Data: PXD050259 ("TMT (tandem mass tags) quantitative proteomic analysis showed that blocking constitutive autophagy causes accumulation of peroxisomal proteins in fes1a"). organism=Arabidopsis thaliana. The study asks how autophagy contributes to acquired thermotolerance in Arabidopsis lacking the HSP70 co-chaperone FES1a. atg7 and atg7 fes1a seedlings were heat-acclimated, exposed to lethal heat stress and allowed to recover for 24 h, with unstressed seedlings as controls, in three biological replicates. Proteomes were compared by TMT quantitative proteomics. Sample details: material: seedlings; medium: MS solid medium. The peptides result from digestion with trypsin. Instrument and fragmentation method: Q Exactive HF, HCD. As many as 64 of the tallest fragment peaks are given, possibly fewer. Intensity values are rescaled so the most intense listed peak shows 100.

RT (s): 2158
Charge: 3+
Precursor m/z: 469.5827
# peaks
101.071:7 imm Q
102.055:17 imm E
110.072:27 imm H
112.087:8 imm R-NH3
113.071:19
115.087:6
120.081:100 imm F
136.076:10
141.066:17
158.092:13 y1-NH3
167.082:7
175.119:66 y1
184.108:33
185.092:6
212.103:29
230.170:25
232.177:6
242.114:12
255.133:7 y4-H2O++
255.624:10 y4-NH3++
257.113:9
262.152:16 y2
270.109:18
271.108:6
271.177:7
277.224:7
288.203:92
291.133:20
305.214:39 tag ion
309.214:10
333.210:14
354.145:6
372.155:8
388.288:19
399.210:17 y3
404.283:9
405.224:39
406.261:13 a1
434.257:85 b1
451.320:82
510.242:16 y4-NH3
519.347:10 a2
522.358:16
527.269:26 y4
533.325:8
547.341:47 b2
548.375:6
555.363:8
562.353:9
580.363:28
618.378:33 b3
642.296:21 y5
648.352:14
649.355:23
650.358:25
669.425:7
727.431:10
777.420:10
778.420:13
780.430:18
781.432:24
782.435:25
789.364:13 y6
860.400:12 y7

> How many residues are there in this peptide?
Number of residues: 9.

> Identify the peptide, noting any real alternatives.
(+304.21)-EIAFDQHSR, secure

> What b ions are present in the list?
b1, b2 and b3.

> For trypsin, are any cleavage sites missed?
No site was missed.